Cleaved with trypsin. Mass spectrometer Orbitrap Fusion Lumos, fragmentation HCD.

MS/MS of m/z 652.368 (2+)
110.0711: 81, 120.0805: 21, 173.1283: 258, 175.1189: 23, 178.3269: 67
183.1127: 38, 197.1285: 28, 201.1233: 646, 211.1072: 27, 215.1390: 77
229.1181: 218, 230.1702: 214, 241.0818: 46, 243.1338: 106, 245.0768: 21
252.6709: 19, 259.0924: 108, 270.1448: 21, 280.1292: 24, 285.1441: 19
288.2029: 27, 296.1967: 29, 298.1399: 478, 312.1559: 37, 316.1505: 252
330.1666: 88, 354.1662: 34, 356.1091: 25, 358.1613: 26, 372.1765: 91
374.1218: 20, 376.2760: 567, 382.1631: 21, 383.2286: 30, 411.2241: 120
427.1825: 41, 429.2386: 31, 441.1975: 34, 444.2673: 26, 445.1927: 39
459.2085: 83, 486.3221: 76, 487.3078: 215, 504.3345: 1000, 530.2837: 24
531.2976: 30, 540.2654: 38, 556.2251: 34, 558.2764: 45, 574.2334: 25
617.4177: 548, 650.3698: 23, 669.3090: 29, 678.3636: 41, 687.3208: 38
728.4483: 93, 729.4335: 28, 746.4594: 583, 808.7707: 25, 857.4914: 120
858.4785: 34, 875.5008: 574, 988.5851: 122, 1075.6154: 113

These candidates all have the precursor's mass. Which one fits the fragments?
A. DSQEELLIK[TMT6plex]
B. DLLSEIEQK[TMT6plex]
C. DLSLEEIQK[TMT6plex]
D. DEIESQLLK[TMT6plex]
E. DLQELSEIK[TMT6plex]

(C)
Matched b and y ions by option: 2 for A, 8 for B, 12 for C, 4 for D and 3 for E.

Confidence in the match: confident, 99%
Annotated peaks: 201.1233 = a2, 211.1072 = b2-18, 215.1390 = int(LE-28), 229.1181 = b2, 230.1702 = whole tag, 241.0818 = int(EE-18), 243.1338 = int(LE), 259.0924 = int(EE), 298.1399 = b3-18, 312.1559 = int(SLE-18), 316.1505 = b3, 330.1666 = int(SLE), 354.1662 = int(LEE-18), 372.1765 = int(LEE), 376.2760 = y1, 411.2241 = b4-18, 429.2386 = b4, 459.2085 = int(SLEE), 486.3221 = y2-18, 487.3078 = y2-17, 504.3345 = y2, 530.2837 = a5, 540.2654 = b5-18, 558.2764 = b5, 617.4177 = y3, 669.3090 = b6-18, 687.3208 = b6, 728.4483 = y4-18, 729.4335 = y4-17, 746.4594 = y4, 857.4914 = y5-18, 858.4785 = y5-17, 875.5008 = y5, 988.5851 = y6, 1075.6154 = y7